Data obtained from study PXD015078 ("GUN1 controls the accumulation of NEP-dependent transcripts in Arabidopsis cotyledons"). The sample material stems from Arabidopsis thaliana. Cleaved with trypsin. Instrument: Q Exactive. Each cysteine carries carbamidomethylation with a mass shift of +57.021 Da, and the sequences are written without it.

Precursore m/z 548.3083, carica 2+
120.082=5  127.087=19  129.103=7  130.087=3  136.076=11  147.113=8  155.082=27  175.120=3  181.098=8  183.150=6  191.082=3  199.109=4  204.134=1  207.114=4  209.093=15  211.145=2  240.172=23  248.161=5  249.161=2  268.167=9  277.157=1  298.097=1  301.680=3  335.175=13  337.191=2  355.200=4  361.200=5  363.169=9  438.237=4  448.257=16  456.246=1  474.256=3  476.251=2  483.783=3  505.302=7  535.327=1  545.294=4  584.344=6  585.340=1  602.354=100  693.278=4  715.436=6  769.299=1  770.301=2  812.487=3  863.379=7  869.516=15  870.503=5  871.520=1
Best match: EPGPLPGISTK 99%
Chemical formula: C49H82N12O16 | Calculated mass: 1094.5972 Da | Precursor error: +4.4 ppm | Explained intensity: 67% | Cleavages seen: 8 of 10 | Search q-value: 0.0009 | Precursor neutral mass: 1094.602 Da | Residues whose order the peaks leave open: G7-S9
Fragment ions: int PG-CO (127.09), y1-H2O (129.10), y1-NH3 (130.09), y1 (147.11), int PG (155.08), int PL-CO (183.15), a2 (199.11), b2-H2O (209.09), int PL (211.15), y2 (248.16), int GPL (268.17), y6²⁺ (301.68), int PGIS (355.20), b4-H2O (363.17), int PGIST (456.25), b5-H2O (476.25), y10²⁺ (483.78), y5 (505.30), y6-H2O (584.34), y6 (602.35), y7 (715.44), y8 (812.49), y9 (869.52)